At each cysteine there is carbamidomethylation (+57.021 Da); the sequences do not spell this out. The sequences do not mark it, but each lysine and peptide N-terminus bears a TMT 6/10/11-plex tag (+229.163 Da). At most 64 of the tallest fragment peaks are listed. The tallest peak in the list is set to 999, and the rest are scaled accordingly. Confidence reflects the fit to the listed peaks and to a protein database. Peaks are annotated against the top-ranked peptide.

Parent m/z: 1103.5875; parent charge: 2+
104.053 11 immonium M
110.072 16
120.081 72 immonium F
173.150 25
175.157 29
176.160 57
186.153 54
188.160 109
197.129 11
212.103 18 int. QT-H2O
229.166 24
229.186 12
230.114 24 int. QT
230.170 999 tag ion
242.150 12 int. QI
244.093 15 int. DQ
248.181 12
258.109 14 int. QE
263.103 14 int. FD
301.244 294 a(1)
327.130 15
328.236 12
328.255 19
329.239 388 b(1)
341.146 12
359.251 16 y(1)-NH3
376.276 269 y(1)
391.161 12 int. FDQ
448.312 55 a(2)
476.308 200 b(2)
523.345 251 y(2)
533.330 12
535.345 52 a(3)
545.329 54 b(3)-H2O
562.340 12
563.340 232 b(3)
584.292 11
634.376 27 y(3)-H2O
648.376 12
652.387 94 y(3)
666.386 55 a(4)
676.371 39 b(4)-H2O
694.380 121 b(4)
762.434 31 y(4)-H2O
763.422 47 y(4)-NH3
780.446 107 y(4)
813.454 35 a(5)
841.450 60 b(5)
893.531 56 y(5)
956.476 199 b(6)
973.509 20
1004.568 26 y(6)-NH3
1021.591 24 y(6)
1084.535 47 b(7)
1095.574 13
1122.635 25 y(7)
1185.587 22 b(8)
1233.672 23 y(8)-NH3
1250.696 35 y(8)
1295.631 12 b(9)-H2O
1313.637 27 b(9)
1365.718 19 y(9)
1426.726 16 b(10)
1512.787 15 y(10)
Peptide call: VFSMFDQTQIQEFK (prob. 0.99)
Formula: C96[13C]8H158N20[15N]2O28S
Calculated mass: 2205.1546 Da
Error: +2.7 ppm
Backbone bonds with an ion: 13 of 13
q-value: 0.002
Peptide ends: one end was not made by the enzyme
Order not shown by the fragments: none

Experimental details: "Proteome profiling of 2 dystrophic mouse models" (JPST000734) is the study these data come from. The sample was taken from Mus musculus. Recorded for this sample: strain: C57BL/6 background; material: tibialis anterior muscle; health: mixed: healthy and Duchenne muscular dystrophy models; time: 16 weeks of age; multiplexed genotypes: wild type, mdx, mdx52 (3 mice each); fraction: IEF fraction 39. Proteolytic enzyme: trypsin. Mass spectrometer: Q Exactive. Fragmentation method: HCD.